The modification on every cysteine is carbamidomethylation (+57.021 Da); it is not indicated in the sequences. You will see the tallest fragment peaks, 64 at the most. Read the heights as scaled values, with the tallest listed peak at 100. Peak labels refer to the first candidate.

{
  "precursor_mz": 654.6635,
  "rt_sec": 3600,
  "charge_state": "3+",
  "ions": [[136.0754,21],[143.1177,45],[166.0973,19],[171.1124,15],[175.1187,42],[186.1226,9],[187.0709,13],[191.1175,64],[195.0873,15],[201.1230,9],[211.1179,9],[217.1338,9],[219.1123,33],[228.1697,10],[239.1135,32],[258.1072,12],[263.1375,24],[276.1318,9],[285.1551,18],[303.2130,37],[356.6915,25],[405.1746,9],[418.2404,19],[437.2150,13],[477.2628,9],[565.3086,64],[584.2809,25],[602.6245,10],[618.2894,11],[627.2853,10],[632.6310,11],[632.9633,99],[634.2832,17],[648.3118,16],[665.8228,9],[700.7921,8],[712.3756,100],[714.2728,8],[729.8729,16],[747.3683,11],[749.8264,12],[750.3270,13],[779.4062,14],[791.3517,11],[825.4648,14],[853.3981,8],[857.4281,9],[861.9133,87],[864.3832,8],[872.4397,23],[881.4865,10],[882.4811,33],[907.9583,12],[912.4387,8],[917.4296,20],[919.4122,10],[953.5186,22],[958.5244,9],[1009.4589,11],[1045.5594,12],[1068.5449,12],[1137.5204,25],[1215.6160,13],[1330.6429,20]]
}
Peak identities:
- internal-GL-CO, 143.1177
- internal-GL, 171.1124
- internal-GE, 187.0709
- a2, 191.1175
- b2, 219.1123
- internal-VK, 228.1697
- internal-AGE, 258.1072
- b3, 276.1318
- y2, 303.2130
- y5(2+), 356.6915
- b4, 405.1746
- y3, 418.2404
- y8(2+), 477.2628
- y4, 565.3086
- y11(2+), 665.8228
- y5, 712.3756
- y12(2+), 729.8729
- b7, 747.3683
- y13(2+), 779.4062
- y6, 825.4648
- y15(2+), 872.4397
- y7, 882.4811
- y16(2+), 907.9583
- y8, 953.5186
- b9, 1009.4589
- y9, 1068.5449
- b11, 1137.5204
- y10, 1215.6160
- y11, 1330.6429
Best candidate: FAGEVKDFDAGLFFDRK (99%)
Mods: none; Precursor error: +0.2 ppm; Share of listed intensity explained: 52%; Precursor neutral mass: 1960.969 Da; Order not fixed by the main ion series: R16-K17

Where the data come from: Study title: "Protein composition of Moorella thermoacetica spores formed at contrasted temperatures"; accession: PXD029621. Taxonomy: Moorella thermoacetica ATCC 39073. The sample: strain: ATCC 39073; material: spores; treatment: sporulation at 55 °C; medium: meat liver agar; extract: total spore protein extract. Enzyme used for proteolysis: trypsin. Instrument used: Exactive Plus. Fragmentation used: HCD.